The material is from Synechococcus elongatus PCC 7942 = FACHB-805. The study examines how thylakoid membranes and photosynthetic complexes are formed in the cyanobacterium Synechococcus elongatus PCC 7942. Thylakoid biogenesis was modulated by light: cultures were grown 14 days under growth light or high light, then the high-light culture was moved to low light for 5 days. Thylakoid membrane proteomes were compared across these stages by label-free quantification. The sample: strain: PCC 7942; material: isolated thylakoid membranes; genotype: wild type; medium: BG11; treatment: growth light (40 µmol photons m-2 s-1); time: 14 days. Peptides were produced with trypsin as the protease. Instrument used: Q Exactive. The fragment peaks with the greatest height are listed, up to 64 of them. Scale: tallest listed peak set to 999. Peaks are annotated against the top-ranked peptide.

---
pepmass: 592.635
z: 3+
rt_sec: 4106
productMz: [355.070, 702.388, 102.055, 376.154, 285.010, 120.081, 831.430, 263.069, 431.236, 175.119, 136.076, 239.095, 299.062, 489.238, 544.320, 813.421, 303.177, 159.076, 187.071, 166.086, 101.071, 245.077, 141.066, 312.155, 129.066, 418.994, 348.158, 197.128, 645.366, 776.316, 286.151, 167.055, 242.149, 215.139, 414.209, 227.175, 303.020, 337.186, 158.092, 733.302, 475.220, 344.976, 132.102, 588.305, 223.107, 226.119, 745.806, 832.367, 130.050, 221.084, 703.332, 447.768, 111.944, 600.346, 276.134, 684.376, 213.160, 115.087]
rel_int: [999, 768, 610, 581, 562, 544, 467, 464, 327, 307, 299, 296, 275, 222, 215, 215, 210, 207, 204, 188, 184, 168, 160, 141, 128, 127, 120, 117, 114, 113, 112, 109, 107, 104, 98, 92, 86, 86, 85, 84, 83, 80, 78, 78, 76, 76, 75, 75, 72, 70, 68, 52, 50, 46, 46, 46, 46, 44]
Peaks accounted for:
101.071  Q immonium
102.055  E immonium
158.092  y1-17
175.119  y1
263.069  b2
286.151  y2-17
303.177  y2
312.155  b3-64
348.158  a3
376.154  b3
414.209  y3-17
431.236  y3
489.238  b4
544.320  y4
588.305  b5
645.366  y5
684.376  y6-18
702.388  y6
703.332  b6
813.421  y7-18
831.430  y7
832.367  b7
Match: M[+15.9949]DLLVDEIEGTLQQR 99%
Monoisotopic mass: 1774.8771 Da
Share of listed intensity explained: 48%
Bonds covered: 13 of 14
Protein: Transcriptional repressor NrdR (nrdR, Q31QE2)
Residues: 84-98
Precursor neutral mass: 1774.883 Da